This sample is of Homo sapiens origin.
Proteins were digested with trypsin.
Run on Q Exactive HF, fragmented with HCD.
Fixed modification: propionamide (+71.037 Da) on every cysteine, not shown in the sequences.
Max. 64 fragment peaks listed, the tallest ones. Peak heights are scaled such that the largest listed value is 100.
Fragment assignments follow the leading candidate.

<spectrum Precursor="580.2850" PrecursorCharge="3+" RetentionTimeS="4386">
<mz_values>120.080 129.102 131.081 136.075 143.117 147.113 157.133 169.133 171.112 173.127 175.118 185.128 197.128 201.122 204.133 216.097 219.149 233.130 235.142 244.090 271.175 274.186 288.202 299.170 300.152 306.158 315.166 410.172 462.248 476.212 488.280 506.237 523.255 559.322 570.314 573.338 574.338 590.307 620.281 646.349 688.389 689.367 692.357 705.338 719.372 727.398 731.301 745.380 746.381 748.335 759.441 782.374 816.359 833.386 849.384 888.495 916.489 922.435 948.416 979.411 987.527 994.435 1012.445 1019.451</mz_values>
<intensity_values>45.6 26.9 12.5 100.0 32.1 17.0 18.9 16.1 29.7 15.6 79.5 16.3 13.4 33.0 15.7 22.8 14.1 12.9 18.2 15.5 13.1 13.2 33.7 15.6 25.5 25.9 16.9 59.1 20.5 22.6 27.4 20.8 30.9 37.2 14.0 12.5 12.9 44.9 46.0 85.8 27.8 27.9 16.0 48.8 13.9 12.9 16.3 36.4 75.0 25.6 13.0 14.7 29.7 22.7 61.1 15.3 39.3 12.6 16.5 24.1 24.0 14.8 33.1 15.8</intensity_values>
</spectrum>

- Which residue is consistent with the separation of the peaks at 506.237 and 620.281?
  Subtraction gives 114.044, which matches the residue mass of asparagine (N) (114.043).

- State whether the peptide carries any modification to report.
  No.

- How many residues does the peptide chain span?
  It has 15 residues.

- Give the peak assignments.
  136.075 -> immonium Y; 175.118 -> y1; 849.384 -> y7; 620.281 -> y5; 1012.445 -> y8; 306.158 -> y2; 748.335 -> y6; 300.152 -> b3; 506.237 -> y4; 157.133 -> a2; 315.166 -> int(SQV); 185.128 -> b2; 994.435 -> y8-H2O; 727.398 -> b7

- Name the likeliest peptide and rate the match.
  IADISQVYTQNAEMR (0.99)